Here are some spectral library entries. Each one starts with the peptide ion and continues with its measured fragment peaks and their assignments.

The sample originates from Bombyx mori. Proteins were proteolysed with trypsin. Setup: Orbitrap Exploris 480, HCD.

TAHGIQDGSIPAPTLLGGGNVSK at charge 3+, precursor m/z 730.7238
159.092	26	?
169.098	54	internal PA
171.113	30	internal GI
173.129	24	internal SI-CO
175.119	56	?
181.098	29	internal PT-H2O
185.165	34	?
186.124	21	?
187.145	54	?
199.108	33	internal PT
201.124	22	internal SI
213.161	15	?
215.103	15	?
218.151	38	?
228.135	21	internal LGG
233.166	23	?
234.147	19	y2
244.167	21	?
261.161	24	?
262.141	58	?
286.142	36	?
294.183	36	internal PTL-H2O
300.157	16	?
310.148	16	b3
312.195	20	internal PTL
333.176	28	?
355.177	20	?
356.144	38	?
408.227	19	?
438.235	18	?
446.267	27	?
465.249	35	?
472.208	15	?
479.246	17	?
480.261	33	b5
498.307	16	?
514.251	19	?
517.301	20	?
521.800	49	y11^2
561.302	23	y6
585.303	25	?
608.323	20	b6
618.324	100	y7
631.344	16	?
645.376	15	?
713.381	23	?
714.373	15	y8-NH3
722.362	19	?
723.347	18	b7
780.371	14	b8
841.455	29	?
844.494	36	y9
849.387	88	b9-H2O
867.398	73	b9
945.545	24	y10
956.450	39	?
962.472	62	b10-H2O
980.485	56	b10
988.037	17	?
1042.594	83	y11
1076.570	16	?
1089.573	43	?
1148.564	26	b12
1210.685	52	y13
Reliability: 0.99